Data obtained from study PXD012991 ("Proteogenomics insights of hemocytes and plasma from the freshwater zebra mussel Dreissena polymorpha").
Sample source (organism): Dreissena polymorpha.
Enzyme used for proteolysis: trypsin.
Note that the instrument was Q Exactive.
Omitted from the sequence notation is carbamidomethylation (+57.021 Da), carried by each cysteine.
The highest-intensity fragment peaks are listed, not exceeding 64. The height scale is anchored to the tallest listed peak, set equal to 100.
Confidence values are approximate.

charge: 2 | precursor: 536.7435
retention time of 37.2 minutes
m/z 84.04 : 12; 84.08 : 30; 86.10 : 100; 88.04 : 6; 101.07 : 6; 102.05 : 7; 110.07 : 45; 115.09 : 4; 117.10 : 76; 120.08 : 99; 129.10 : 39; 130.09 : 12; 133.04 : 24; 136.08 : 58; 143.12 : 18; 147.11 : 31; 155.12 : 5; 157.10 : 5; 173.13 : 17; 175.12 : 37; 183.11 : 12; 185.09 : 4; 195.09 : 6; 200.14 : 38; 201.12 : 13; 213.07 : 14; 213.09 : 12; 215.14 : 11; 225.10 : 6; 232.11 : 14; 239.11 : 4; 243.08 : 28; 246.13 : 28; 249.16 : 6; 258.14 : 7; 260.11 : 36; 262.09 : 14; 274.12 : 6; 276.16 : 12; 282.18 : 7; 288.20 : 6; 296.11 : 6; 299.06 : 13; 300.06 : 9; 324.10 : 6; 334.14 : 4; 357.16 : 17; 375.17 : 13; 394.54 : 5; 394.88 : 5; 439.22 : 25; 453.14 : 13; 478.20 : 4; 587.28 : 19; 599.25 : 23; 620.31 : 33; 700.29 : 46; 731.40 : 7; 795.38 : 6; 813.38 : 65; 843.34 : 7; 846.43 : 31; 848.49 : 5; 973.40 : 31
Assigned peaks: immonium E-H2O 84.04, immonium K-NH3 84.08, immonium L/I 86.10, immonium E 102.05, y1-H2O 129.10, y1-NH3 130.09, immonium C(cam) 133.04, immonium Y 136.08, y1 147.11, a2 232.11, y2-H2O 258.14, b2 260.11, y2 276.16, internal CLT-H2O 357.16, internal CLT 375.17, y3 439.22, internal CYE 453.14, y7-H2O²⁺ 478.20, y4 599.25, y5 700.29, y6-H2O 795.38, y6 813.38, y7 973.40
Peptide candidates:
1. VCLTCYEK	99%
Elemental formula: C45H73N11O15S2 | Calculated monoisotopic mass: 1071.4729 Da | Matched intensity: 48% | Backbone bonds with an ion: 7 of 7 | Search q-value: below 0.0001 | Protein: Pleckstrin homology domain-containing family F member 2 (DPMN_015284, A0A9D4S3H6) | Residues: 160-167 | Observed mass: 1071.472 Da | Residues the ladder does not order: none